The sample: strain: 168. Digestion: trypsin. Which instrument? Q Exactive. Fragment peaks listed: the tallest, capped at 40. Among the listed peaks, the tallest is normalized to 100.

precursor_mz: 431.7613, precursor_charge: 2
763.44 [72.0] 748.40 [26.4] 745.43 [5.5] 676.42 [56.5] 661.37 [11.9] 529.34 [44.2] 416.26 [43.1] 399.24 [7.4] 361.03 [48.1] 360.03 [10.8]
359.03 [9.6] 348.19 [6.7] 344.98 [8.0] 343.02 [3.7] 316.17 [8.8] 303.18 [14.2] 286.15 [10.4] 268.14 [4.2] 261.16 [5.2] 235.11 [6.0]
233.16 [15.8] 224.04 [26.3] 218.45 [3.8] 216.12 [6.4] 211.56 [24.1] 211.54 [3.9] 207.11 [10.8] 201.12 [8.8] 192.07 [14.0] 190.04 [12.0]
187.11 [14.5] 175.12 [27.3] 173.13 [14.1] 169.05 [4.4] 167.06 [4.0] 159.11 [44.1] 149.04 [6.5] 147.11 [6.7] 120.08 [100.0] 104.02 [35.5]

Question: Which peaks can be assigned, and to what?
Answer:
175.12 → y1 +R
303.18 → y2 +Q
416.26 → y3 +L
529.34 → y4 +L
676.42 → y5 +F
763.44 → y6 +S
187.11 → b2 +VS
286.15 → y2-NH3
399.24 → y3-NH3
745.43 → y6-H2O
316.17 → b3-H2O
159.11 → a2
207.11 → int(SF-CO)
233.16 → int(FL-CO)
235.11 → int(SF)
261.16 → int(FL)
120.08 → imm F

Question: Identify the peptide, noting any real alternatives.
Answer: VSFLLQR
Reliability: 0.99

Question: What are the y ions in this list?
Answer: y1, y2, y3, y4, y5 and y6.

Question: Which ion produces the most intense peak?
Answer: The signal at m/z 120.08 is annotated imm F: the immonium ion of phenylalanine.

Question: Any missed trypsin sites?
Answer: The peptide contains none.

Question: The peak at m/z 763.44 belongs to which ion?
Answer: The ion y6 gives the peak at m/z 763.44; it corresponds to the last 6 residues (SFLLQR), charge 1+.